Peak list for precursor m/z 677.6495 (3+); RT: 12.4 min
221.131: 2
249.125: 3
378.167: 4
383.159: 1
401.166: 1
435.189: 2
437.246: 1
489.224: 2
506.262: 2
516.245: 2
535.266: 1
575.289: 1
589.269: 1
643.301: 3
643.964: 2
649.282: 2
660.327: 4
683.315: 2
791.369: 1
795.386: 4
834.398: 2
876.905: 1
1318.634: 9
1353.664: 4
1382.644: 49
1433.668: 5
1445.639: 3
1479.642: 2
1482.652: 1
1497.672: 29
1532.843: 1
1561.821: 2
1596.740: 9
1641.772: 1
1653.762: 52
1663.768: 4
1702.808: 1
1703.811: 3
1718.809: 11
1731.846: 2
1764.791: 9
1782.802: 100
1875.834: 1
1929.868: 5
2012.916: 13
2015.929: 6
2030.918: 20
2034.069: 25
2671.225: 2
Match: TFEGVDPQNTSM[Oxidation]RDVYR
Confidence in the match: high
Elemental formula: C85H131N25O31S
Theoretical neutral mass: 2029.9164 Da
Intensity explained: 75%
Bond coverage: 9 of 16
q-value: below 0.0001
Taxon: Mus musculus
Neutral mass: 2029.927 Da
Matched peaks:
221.131: 2 a2
249.125: 3 b2
378.167: 4 b3
383.159: 1 none
401.166: 1 internal-EGVD
435.189: 2 b4
437.246: 1 y3
489.224: 2 none
506.262: 2 none
516.245: 2 b5-H2O
535.266: 1 none
575.289: 1 none
589.269: 1 none
643.301: 3 y10(2+)
643.964: 2 y16(3+)
649.282: 2 b6
660.327: 4 none
683.315: 2 y11-NH3(2+)
791.369: 1 none
795.386: 4 none
834.398: 2 none
876.905: 1 none
1318.634: 9 none
1353.664: 4 none
1382.644: 49 y11
1433.668: 5 y12-CH4SO
1445.639: 3 none
1479.642: 2 b13
1482.652: 1 none
1497.672: 29 y12
1532.843: 1 none
1561.821: 2 none
1596.740: 9 y13
1641.772: 1 none
1653.762: 52 y14
1663.768: 4 none
1702.808: 1 none
1703.811: 3 none
1718.809: 11 y15-CH4SO
1731.846: 2 none
1764.791: 9 y15-H2O
1782.802: 100 y15
1875.834: 1 none
1929.868: 5 y16
2012.916: 13 none
2015.929: 6 none
2030.918: 20 precursor
2034.069: 25 none
2671.225: 2 none

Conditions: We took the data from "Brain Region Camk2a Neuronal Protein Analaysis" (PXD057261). The analysed material came from Mus musculus. Sample conditions: extract: BONCAT-labelled protein enrichment (DBCO beads). Digestion was done with trypsin. The instrument used was timsTOF Pro.